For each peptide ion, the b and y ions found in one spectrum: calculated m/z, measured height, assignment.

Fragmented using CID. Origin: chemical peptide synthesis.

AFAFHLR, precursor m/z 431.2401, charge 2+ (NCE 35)
175.119/600 "y1"
219.113/4699 "b2"
286.669/900 "y4^2"
288.203/1500 "y2"
290.150/2500 "b3"
322.187/8300 "y5^2"
344.184/100 "b6^2"
395.722/4299 "y6^2"
425.262/3798 "y3"
572.330/5097 "y4"
574.277/700 "b5"
643.367/9999 "y5"
687.361/600 "b6"
790.436/100 "y6"

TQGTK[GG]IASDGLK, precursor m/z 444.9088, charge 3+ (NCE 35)
147.113/200 "y1"
230.114/2800 "b2"
260.197/200 "y2"
287.135/500 "b3"
295.661/600 "y6^2"
315.664/900 "b5^2"
317.218/800 "y3"
352.203/1200 "y7^2"
372.206/3701 "b6^2"
388.183/1100 "b4"
407.725/1899 "b7^2"
432.245/900 "y4"
473.272/900 "y8^2"
508.754/300 "b9^2"
519.277/6401 "y5"
523.796/600 "y9^2"
537.265/200 "b10^2"
552.306/6899 "y10^2"
590.314/9999 "y6"
593.807/200 "b11^2"
616.336/300 "y11^2"
630.321/900 "b5"
703.398/2099 "y7"
743.405/400 "b6"

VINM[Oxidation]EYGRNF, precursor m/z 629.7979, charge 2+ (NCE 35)
213.160/500 "b2"
280.129/700 "y2"
327.203/600 "b3"
328.661/300 "y5^2"
393.182/300 "y6^2"
436.230/900 "y3"
466.700/400 "y7^2"
474.238/700 "b4"
490.237/500 "b8^2"
493.252/3000 "y4"
523.722/3798 "y8^2"
547.258/9999 "b9^2"
580.264/600 "y9^2"
603.281/2300 "b5"
656.315/1800 "y5"
766.344/1300 "b6"
785.358/1500 "y6"
823.365/600 "b7"
932.393/600 "y7"
979.467/1600 "b8"
1046.436/2500 "y8"
1093.510/400 "b9"

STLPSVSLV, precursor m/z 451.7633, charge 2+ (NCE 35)
189.087/100 "b2"
231.170/300 "y2"
302.171/400 "b3"
318.202/6699 "y3"
399.224/500 "b4"
417.271/400 "y4"
486.256/300 "b5"
504.303/600 "y5"
585.324/9999 "b6"
601.356/2500 "y6"
672.356/400 "b7"
714.440/200 "y7"
785.440/3200 "b8"

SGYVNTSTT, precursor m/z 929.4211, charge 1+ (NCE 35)
308.124/625 "b3"
407.193/625 "b4"
521.235/2187 "b5"
523.236/3750 "y5"
622.283/9062 "b6"
709.315/5156 "b7"
785.368/937 "y7"
810.363/9999 "b8"

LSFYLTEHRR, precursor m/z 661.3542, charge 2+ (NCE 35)
201.123/200 "b2"
331.220/1300 "y2"
348.192/900 "b3"
349.688/500 "y5^2"
406.230/1300 "y6^2"
468.279/9999 "y3"
487.762/2600 "y7^2"
496.248/600 "b8^2"
511.255/1999 "b4"
561.296/5200 "y8^2"
574.298/1999 "b9^2"
597.322/2600 "y4"
604.812/3100 "y9^2"
624.339/1600 "b5"
698.369/1899 "y5"
725.387/600 "b6"
811.453/1300 "y6"
854.429/1200 "b7"
974.517/600 "y7"
991.488/1300 "b8"
1121.585/400 "y8"
1147.589/9198 "b9"

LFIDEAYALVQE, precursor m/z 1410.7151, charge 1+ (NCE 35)
618.313/100 "b5"
689.350/200 "b6"
722.372/200 "y6"
793.409/200 "y7"
852.414/600 "b7"
923.451/3701 "b8"
1036.535/5898 "b9"
1037.479/400 "y9"
1135.603/9999 "b10"
1150.563/500 "y10"
1263.662/1899 "b11"

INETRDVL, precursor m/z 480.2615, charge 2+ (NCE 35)
228.134/3300 "b2"
231.170/500 "y2"
357.177/1800 "b3"
365.180/1700 "b6^2"
414.714/9999 "b7^2"
423.719/1500 "y7^2"
458.225/400 "b4"
502.298/900 "y4"
603.346/3300 "y5"
614.326/600 "b5"
729.353/1899 "b6"
732.389/7900 "y6"
828.421/5297 "b7"
846.432/2300 "y7"

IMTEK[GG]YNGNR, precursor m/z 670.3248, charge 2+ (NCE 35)
245.132/700 "b2"
289.162/300 "y2"
346.180/2099 "b3"
433.217/1000 "y6^2"
460.226/2800 "y4"
475.222/300 "b4"
497.739/500 "y7^2"
526.247/400 "b8^2"
548.263/9999 "y8^2"
613.783/4499 "y9^2"
623.290/4199 "y5"
717.360/1800 "b5"
865.427/2600 "y6"
880.423/1400 "b6"
994.470/2300 "y7"
1051.488/200 "b8"
1095.518/3501 "y8"
1165.531/600 "b9"

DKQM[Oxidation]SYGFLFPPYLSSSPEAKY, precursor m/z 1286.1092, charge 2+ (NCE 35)
607.309/400 "y5"
694.341/200 "y6"
769.319/100 "b6"
781.373/200 "y7"
826.340/200 "b7"
868.405/600 "y8"
973.408/300 "b8"
981.489/600 "y9"
982.959/100 "b17^2"
1086.492/700 "b9"
1144.552/200 "y10"
1228.596/500 "y21^2"
1233.561/3999 "b10"
1241.605/600 "y11"
1330.614/200 "b11"
1338.658/9999 "y12"
1485.726/1999 "y13"
1590.730/300 "b13"
1598.810/600 "y14"
1703.814/400 "b14"
1745.879/200 "y15"
1790.846/100 "b15"
1802.900/700 "y16"
1964.910/300 "b17"
1965.963/300 "y17"

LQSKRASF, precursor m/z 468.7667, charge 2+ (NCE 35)
166.086/800 "y1"
240.632/300 "y4^2"
242.150/2199 "b2"
253.118/300 "y2"
307.193/100 "b5^2"
324.155/100 "y3"
329.182/600 "b3"
342.711/200 "b6^2"
348.195/900 "y6^2"
386.227/1899 "b7^2"
412.225/1999 "y7^2"
457.277/300 "b4"
480.257/800 "y4"
608.352/1100 "y5"
613.378/200 "b5"
684.415/400 "b6"
695.383/9999 "y6"
771.447/400 "b7"
823.442/200 "y7"

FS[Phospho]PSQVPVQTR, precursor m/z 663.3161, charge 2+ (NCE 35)
276.167/300 "y2"
315.074/800 "b2"
404.225/400 "y3"
412.127/200 "b3"
499.159/100 "b4"
506.283/3300 "y9^2"
589.782/100 "y10^2"
600.346/9999 "y5"
627.217/1100 "b5"
699.415/3200 "y6"
726.286/1100 "b6"
827.473/400 "y7"
914.505/300 "y8"
1011.558/1300 "y9"
1050.466/200 "b9"

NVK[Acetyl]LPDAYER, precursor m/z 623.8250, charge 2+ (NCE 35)
214.119/300 "b2"
304.162/200 "y2"
384.224/4299 "b3"
467.225/300 "y3"
497.308/4299 "b4"
517.269/3100 "y8^2"
538.262/300 "y4"
566.803/600 "y9^2"
594.361/100 "b5"
653.289/100 "y5"
750.342/9999 "y6"
780.425/200 "b7"
863.426/4799 "y7"
943.488/200 "b8"
1033.531/3200 "y8"
1072.531/100 "b9"

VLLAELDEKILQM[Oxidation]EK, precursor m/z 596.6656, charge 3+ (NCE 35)
213.160/600 "b2"
326.244/200 "b3"
526.324/300 "b5"
575.295/100 "y9^2"
631.837/200 "y10^2"
664.333/100 "y5"
696.358/500 "y11^2"
731.877/1100 "y12^2"
788.419/9999 "y13^2"
844.961/600 "y14^2"